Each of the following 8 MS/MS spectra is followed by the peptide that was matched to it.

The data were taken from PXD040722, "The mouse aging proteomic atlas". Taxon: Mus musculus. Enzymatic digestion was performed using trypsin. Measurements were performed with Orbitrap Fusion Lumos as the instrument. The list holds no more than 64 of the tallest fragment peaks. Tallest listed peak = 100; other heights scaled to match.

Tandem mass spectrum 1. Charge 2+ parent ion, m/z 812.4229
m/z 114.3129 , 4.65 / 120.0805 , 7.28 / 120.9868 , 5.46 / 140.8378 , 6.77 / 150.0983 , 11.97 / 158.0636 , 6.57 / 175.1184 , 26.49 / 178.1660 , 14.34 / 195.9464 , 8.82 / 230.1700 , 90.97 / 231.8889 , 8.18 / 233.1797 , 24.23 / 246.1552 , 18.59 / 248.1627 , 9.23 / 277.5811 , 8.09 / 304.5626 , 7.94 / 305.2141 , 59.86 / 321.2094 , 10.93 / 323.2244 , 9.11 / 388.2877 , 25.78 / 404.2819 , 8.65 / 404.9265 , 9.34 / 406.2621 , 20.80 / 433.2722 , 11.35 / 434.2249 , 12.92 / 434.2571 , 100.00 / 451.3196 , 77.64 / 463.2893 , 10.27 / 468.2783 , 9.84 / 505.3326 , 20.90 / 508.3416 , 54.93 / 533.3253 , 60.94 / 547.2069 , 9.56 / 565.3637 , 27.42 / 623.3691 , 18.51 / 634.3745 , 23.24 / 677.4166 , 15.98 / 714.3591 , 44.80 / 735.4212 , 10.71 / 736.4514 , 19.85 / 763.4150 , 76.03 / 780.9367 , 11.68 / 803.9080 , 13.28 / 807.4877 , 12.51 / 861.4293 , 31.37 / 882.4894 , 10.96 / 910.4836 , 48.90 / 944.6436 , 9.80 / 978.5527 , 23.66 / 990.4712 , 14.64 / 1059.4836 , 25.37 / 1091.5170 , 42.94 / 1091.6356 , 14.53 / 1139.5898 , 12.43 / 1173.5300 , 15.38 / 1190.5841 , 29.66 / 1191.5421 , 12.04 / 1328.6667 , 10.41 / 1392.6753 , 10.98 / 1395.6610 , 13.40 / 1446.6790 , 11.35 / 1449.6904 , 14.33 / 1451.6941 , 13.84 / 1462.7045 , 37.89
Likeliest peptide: [+304.2071]-EVTEFC[+45.9877]NK[+304.2071] (high, 90%)
Matched peaks: y1 at 451.32, y2 at 565.36, y3 at 714.36, y4 at 861.43, y5 at 990.47, y6 at 1091.52, y7 at 1190.58, b1 at 434.26, b2 at 533.33, b3 at 634.37, b4 at 763.42, b5 at 910.48, b6 at 1059.48, b7 at 1173.53, a1 at 406.26, a2 at 505.33, a4 at 735.42, a5 at 882.49, parent-17^2+ at 803.91, immonium F at 120.08, whole tag at 305.21

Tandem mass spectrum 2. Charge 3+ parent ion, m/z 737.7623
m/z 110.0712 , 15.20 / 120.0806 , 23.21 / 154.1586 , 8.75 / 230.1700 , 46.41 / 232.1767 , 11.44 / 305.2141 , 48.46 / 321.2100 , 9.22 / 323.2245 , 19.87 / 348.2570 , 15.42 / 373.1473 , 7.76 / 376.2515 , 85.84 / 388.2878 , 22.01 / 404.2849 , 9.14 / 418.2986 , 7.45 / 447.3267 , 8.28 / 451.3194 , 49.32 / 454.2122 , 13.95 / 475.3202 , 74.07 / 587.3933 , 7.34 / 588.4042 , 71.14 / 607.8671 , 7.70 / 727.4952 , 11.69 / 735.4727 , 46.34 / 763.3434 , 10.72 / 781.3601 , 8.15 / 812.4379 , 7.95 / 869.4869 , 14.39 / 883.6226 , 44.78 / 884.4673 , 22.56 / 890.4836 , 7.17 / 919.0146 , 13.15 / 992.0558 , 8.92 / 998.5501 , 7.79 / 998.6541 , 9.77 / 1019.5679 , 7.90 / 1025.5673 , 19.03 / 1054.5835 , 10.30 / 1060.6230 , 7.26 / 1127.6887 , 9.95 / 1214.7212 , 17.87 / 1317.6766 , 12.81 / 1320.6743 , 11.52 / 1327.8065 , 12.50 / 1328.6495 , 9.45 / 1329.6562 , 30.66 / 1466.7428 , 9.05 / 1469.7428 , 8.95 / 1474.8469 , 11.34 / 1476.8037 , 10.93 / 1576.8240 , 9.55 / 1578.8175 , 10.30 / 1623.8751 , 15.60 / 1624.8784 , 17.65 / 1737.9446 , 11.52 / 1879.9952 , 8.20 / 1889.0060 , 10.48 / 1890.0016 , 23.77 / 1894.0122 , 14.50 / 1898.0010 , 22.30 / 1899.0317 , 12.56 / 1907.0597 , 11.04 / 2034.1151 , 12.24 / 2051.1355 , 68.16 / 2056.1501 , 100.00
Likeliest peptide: [+304.2071]-AVLFC[+45.9877]LSEDK[+304.2071]K[+304.2071] (high, 90%)
Matched peaks: y1 at 451.32, y2 at 883.62, y3 at 998.65, y4 at 1127.69, y5 at 1214.72, y5^2+ at 607.87, y6 at 1327.81, y7 at 1476.80, y8 at 1623.88, y8^2+ at 812.44, b1 at 376.25, b2 at 475.32, b3 at 588.40, b4 at 735.47, b5 at 884.47, b9 at 1328.65, a1 at 348.26, a2 at 447.33, immonium F at 120.08, whole tag at 305.21, y8 M+1 at 1624.88

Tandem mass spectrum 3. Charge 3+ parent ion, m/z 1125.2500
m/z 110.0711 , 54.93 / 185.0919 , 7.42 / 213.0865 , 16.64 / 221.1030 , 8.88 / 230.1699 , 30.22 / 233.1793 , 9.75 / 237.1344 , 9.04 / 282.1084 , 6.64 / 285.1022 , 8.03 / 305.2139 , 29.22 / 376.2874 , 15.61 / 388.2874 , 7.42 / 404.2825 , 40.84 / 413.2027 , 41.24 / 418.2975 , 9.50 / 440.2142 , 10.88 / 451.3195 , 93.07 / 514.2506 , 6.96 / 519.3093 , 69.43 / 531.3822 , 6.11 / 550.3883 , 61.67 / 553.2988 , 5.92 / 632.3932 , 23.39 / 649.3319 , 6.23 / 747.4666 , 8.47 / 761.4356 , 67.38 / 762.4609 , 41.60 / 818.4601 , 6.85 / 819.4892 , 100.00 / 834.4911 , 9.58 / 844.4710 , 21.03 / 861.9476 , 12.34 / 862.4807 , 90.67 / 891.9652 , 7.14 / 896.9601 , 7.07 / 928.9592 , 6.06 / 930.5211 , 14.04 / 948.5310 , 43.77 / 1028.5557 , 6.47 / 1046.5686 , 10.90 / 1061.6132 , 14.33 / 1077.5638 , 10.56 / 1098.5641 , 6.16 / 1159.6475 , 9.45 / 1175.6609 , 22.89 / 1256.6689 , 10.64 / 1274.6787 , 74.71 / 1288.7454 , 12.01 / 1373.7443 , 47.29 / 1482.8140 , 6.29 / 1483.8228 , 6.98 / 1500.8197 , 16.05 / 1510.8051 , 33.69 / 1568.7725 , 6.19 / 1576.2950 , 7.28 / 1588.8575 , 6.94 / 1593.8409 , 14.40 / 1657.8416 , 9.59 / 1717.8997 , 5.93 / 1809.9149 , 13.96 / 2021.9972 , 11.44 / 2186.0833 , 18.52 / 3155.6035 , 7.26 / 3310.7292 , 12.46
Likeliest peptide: [TMTpro]-VDLETPSLDVHM[Oxidation]ESPDINIEGPDVK[TMTpro] (very high, 99%)
Matched peaks: y1 at 451.32, y2 at 550.39, y4 at 762.46, y5 at 819.49, y6 at 948.53, y7 at 1061.61, y8 at 1175.66, y9 at 1288.75, y11 at 1500.82, b1 at 404.28, b2 at 519.31, b3 at 632.39, b4 at 761.44, b5 at 862.48, b7 at 1046.57, b8 at 1159.65, b9 at 1274.68, b10 at 1373.74, b11 at 1510.81, b12 at 1657.84, y6-18 at 930.52, y11-18 at 1482.81, b5-18 at 844.47, b7-18 at 1028.56, b9-18 at 1256.67, b12-64 at 1593.84, b14-64 at 1809.91, b16-64 at 2022.00, a1 at 376.29, a5 at 834.49, internal PS at 185.09, internal PD at 213.09, internal VH at 237.13, internal HM[Oxidation] at 285.10, internal PSLD at 413.20, internal PDIN at 440.21, internal PDINI at 553.30, internal PSLDVH at 649.33, immonium H at 110.07, whole tag at 305.21, y11-18 M+1 at 1483.82

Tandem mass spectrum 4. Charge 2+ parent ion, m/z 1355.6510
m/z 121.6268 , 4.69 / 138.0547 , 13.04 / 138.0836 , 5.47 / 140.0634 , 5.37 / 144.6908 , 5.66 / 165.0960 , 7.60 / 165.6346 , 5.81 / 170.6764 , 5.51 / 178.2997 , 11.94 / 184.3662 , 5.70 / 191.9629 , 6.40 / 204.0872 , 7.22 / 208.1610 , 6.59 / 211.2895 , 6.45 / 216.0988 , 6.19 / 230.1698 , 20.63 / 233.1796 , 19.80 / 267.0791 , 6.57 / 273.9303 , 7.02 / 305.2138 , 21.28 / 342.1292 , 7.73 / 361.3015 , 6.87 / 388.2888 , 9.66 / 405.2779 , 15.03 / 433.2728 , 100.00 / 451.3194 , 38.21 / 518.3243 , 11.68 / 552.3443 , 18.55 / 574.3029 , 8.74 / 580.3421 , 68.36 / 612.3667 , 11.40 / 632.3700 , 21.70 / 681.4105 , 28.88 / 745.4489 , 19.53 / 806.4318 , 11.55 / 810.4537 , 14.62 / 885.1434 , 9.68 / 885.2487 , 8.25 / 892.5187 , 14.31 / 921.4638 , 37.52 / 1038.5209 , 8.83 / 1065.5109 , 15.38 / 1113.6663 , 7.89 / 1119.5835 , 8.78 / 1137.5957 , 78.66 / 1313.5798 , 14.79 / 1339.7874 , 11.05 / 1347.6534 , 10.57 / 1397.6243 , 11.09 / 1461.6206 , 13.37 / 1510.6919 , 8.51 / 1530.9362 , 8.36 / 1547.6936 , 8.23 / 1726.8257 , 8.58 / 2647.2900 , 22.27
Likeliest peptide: [+304.2071]-QFPEDGSVC[+45.9877]M[+15.9949]LPTEETEK[+304.2071] (high, 90%)
Matched peaks: y1 at 451.32, y3 at 681.41, y4 at 810.45, y7 at 1137.60, b1 at 433.27, b2 at 580.34, b4 at 806.43, b5 at 921.46, b7 at 1065.51, b9 at 1313.58, y7-18 at 1119.58, a1 at 405.28, a2 at 552.34, internal PED at 342.13, whole tag at 305.21

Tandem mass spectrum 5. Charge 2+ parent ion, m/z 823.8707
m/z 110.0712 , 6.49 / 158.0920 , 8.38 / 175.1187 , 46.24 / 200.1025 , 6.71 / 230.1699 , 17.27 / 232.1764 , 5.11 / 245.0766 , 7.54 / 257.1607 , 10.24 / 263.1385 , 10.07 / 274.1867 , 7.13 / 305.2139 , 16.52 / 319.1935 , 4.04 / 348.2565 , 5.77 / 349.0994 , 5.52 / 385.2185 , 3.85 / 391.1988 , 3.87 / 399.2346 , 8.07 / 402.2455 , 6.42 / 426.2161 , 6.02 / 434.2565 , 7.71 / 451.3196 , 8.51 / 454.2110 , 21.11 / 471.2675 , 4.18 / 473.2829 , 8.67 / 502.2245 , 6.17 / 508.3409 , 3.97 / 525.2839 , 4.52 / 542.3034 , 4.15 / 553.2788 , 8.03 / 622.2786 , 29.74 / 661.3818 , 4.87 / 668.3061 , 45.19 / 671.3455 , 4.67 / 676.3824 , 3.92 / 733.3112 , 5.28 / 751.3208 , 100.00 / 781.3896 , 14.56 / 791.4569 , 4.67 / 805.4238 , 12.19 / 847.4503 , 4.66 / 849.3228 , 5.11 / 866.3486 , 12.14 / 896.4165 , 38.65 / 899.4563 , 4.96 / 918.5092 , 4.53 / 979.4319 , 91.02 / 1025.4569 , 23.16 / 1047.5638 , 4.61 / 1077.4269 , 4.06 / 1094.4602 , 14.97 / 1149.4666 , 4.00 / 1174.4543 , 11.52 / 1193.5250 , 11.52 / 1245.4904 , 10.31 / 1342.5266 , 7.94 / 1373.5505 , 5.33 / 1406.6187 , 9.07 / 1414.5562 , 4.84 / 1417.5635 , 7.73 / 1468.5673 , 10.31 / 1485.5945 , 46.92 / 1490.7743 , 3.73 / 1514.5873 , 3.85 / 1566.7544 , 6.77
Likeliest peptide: [+304.2071]-C[+45.9877]VDIDEC[+45.9877]AQVR (high, 90%)
Matched peaks: y1 at 175.12, y2 at 274.19, y3 at 402.25, y4 at 473.28, y5 at 622.28, y6 at 751.32, y7 at 866.35, y8 at 979.43, y9 at 1094.46, y10 at 1193.53, b1 at 454.21, b2 at 553.28, b3 at 668.31, b4 at 781.39, b5 at 896.42, b6 at 1025.46, b7 at 1174.45, b8 at 1245.49, b9 at 1373.55, y1-17 at 158.09, y2-17 at 257.16, y3-17 at 385.22, y6-18 at 733.31, y7-17 at 849.32, y9-17 at 1077.43, a1 at 426.22, a2 at 525.28, internal AQ at 200.10, internal DE at 245.08, internal C[+45.9877]AQ at 349.10, whole tag at 305.21

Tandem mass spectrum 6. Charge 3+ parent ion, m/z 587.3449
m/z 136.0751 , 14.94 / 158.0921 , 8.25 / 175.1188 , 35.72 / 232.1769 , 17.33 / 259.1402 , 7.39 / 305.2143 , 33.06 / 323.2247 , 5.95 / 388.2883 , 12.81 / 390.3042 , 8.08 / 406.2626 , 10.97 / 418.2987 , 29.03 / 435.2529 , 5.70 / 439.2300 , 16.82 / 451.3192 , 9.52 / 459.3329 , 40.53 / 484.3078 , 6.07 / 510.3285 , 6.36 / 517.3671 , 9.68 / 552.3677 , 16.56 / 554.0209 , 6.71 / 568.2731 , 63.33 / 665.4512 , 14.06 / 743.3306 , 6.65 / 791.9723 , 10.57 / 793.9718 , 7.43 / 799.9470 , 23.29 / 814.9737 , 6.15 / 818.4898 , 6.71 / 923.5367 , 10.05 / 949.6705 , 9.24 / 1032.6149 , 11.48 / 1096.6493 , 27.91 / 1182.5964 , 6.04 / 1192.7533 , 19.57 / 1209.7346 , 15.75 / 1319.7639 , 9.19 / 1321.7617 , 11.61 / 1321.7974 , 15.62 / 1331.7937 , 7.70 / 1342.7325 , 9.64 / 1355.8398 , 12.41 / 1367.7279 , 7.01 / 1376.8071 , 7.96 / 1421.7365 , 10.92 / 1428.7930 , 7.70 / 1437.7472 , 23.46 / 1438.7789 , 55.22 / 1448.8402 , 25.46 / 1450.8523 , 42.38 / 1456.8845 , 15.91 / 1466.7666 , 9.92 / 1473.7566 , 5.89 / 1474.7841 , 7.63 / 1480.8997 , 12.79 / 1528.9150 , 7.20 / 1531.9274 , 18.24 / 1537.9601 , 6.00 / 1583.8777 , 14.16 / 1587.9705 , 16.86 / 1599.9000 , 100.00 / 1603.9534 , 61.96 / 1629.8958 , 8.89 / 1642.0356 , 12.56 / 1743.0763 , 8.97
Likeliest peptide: [TMTpro]-IVK[TMTpro]QDEYTR (very high, 99%)
Matched peaks: y1 at 175.12, y3 at 439.23, y4 at 568.27, y8 at 1342.73, b1 at 418.30, b2 at 517.37, b3 at 949.67, b5 at 1192.75, b6 at 1321.80, y1-17 at 158.09, y2-17 at 259.14, a1 at 390.30, immonium Y at 136.08, whole tag at 305.21

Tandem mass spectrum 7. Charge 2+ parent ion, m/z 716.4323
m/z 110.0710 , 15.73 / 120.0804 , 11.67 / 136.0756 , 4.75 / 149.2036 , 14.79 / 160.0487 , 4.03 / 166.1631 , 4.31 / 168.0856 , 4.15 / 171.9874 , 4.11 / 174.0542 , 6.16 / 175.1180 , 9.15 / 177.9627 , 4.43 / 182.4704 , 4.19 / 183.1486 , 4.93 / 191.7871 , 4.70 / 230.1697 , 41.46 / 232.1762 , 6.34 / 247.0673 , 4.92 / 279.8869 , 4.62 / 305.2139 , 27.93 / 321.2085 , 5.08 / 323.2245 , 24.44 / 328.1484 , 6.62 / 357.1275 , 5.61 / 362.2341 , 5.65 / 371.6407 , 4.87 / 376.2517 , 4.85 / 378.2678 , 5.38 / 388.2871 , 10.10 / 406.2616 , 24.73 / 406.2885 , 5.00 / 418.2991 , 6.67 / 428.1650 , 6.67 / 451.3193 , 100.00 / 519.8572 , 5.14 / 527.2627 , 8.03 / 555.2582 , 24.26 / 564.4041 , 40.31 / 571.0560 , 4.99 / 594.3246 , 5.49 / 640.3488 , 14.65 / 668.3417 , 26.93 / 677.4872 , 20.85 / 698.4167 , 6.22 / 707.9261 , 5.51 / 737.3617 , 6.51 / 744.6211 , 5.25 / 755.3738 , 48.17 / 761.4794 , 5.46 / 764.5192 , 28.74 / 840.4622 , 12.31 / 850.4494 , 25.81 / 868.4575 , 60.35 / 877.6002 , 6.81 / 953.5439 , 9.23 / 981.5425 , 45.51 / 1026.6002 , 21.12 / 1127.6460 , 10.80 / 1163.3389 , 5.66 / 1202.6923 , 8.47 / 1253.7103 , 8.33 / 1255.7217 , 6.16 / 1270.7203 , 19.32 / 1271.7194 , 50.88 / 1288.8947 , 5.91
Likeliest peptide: [+304.2071]-TC[+45.9877]LSLIK[+304.2071] (high, 90%)
Matched peaks: y1 at 451.32, y2 at 564.40, y3 at 677.49, y4 at 764.52, y5 at 877.60, y6 at 1026.60, b1 at 406.26, b2 at 555.26, b3 at 668.34, b4 at 755.37, b5 at 868.46, b6 at 981.54, b4-18 at 737.36, b5-18 at 850.45, a1 at 378.27, a2 at 527.26, a3 at 640.35, a5 at 840.46, a6 at 953.54, whole tag at 305.21

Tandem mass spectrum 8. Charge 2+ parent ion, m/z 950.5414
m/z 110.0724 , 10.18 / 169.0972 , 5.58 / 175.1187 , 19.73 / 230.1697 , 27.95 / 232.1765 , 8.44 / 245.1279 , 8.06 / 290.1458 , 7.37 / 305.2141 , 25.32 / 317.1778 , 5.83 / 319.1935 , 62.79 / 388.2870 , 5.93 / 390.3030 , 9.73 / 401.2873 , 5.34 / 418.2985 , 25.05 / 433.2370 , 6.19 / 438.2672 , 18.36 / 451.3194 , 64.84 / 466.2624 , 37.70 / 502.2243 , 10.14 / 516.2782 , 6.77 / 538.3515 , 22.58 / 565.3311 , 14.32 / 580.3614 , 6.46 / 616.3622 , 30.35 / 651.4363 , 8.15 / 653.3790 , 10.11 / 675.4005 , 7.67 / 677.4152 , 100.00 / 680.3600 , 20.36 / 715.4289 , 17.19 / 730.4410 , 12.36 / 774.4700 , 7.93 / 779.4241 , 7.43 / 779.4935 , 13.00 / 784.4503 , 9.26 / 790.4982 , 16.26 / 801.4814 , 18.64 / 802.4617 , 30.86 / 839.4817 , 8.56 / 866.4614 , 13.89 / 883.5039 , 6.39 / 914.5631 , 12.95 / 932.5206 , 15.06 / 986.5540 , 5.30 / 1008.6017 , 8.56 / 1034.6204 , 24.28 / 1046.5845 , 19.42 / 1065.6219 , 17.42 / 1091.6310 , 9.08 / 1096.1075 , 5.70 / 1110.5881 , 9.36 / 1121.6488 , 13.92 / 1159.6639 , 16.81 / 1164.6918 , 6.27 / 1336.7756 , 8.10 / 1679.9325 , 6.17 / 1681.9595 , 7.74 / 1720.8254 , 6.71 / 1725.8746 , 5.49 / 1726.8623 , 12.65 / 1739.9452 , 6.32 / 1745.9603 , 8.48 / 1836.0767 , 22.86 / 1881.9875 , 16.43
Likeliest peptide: [TMTpro]-LM[Oxidation]DVSPFLPEK[TMTpro] (very high, 99%)
Matched peaks: y1 at 451.32, y2 at 580.36, y3 at 677.42, y4 at 790.50, y6 at 1034.62, y7 at 1121.65, b1 at 418.30, b2 at 565.33, b3 at 680.36, b4 at 779.42, b5 at 866.46, b7 at 1110.59, b3-64 at 616.36, b4-64 at 715.43, b5-64 at 802.46, b7-64 at 1046.58, b8-64 at 1159.66, a1 at 390.30, whole tag at 305.21